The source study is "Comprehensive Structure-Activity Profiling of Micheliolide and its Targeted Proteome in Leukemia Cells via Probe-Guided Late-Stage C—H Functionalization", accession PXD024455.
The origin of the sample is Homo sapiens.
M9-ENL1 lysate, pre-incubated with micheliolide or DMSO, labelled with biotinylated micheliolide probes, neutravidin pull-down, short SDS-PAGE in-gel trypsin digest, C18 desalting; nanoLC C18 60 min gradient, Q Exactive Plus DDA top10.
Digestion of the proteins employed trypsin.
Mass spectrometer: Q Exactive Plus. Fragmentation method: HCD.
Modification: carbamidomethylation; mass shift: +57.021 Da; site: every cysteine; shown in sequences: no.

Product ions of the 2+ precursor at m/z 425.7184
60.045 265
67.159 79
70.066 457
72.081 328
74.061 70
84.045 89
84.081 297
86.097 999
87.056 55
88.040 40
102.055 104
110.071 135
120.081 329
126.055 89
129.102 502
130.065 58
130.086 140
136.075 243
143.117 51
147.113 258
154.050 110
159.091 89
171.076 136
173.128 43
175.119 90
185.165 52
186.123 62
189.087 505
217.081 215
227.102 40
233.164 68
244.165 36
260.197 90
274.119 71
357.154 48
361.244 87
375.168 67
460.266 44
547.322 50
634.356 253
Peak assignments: y1 at 147.113, y2 at 260.197, y3 at 361.244, y4 at 547.322, y5 at 634.356, b2 at 217.081, y1-18 at 129.102, y1-17 at 130.086, a1 at 60.045, a2 at 189.087, int. SW at 274.119, int. SWT-18 at 357.154, int. SWT at 375.168, immonium T at 74.061, immonium E-18 at 84.045, immonium K-17 at 84.081, immonium L/I at 86.097, immonium E at 102.055, immonium W at 159.091
Likeliest peptide: SESWTLK - very strong, 99%
Formula: C38H59N9O13
Calculated monoisotopic mass: 849.4232 Da
Share of listed intensity explained: 62%
Backbone bonds with an ion: 5 of 6
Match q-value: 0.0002
Taxon: Homo sapiens
Neutral mass: 849.422 Da
Stretches of unproven order: S1-E2